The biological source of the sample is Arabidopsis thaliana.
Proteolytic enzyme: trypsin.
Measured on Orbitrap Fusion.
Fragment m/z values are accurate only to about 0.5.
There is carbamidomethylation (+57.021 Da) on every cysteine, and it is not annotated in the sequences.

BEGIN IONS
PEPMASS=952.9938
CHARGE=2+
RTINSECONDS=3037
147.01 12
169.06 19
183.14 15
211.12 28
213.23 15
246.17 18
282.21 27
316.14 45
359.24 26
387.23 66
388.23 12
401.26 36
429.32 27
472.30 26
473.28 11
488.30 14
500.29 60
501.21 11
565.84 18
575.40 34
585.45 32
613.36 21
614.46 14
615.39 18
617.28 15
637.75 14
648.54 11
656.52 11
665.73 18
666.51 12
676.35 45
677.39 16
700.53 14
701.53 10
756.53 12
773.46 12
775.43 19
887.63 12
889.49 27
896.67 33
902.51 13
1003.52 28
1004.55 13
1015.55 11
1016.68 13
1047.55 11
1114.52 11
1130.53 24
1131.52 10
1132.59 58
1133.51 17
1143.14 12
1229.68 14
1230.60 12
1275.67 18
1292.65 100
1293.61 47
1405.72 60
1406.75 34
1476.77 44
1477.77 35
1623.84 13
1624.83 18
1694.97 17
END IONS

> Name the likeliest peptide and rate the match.
LPAFALCENNVTSEIVK
Estimated probability: 99%

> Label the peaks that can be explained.
1292.65 (y11); 1405.72 (y12); 500.29 (b5); 1132.59 (y10); 1293.61 (y11 13C); 676.35 (y6); 1476.77 (y13); 401.26 (a4); 1477.77 (y13 13C); 1406.75 (y12 13C); 575.40 (y5); 896.67 (y16 2+); 585.45 (a6); 211.12 (b2); 1003.52 (y9); 429.32 (b4); 282.21 (b3); 889.49 (y8); 359.24 (y3); 472.30 (a5); 1130.53 (b10); 613.36 (b6); 775.43 (y7); 1275.67 (y11-NH3); 246.17 (y2); 1133.51 (y10 13C); 1694.97 (y15); 677.39 (y6 13C); 183.14 (a2); 1229.68 (b11); 488.30 (y4); 902.51 (b8); 1623.84 (y14); 1004.55 (y9 13C); 147.01 (y1); 1230.60 (b11 13C); 887.63 (y16-H2O 2+); 773.46 (b7); 501.21 (b5 13C); 1114.52 (y10-H2O); 1131.52 (b10 13C)

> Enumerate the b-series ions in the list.
b2, b3, b4, b5, b6, b7, b8, b10 and b11.